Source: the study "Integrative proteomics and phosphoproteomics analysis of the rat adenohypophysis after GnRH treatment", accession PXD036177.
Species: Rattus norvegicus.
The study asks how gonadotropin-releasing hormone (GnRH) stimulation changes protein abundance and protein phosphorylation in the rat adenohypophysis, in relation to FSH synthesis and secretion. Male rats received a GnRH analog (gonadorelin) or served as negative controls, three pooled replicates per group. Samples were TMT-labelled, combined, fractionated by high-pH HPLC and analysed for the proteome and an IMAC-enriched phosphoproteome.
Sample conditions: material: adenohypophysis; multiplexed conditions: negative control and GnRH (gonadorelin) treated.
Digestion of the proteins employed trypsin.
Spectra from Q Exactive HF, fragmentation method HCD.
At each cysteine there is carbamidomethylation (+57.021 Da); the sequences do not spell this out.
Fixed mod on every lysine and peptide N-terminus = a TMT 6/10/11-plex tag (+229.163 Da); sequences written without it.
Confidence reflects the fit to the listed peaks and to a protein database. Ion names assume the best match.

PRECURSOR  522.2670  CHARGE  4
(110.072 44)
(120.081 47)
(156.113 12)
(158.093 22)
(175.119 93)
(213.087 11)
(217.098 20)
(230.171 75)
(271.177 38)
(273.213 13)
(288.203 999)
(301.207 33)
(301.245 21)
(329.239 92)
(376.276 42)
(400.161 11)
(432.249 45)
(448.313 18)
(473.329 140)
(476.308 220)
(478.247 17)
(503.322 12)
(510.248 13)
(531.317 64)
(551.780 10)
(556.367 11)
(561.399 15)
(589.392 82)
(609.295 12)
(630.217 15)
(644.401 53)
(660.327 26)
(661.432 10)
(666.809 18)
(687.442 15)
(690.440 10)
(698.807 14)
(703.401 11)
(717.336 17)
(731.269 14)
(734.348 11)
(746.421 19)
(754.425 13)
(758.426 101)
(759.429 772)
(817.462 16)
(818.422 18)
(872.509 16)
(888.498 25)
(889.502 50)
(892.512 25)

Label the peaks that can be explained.
y1	376.28
y2	473.33
y6^2	510.25
y9^2	698.81
b1	329.24
b2	476.31
b3	589.39
b4	690.44
b9^2	660.33
y3-CH4SO	556.37
y4-CH4SO	703.40
y6-CH4SO^2	478.25
y9-CH4SO^2	666.81
a1	301.25
a2	448.31
a3	561.40
int DFH	400.16
imm. H	110.07
imm. F	120.08
tag ion	230.17

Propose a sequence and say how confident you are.
#1 VFITDDFHDM(ox)M(ox)PK - 99%

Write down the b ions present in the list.
b1, b2, b3, b4 and b9.

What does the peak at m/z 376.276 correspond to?
What appears at m/z 376.276 is y1, namely the last residue (K), charge 1+.

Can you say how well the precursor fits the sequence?
Taking 522.2652 as the calculated m/z, the error equals +3.5 ppm.

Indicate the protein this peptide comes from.
Endoplasmin (Hsp90b1, Q66HD0), residues 416 to 428.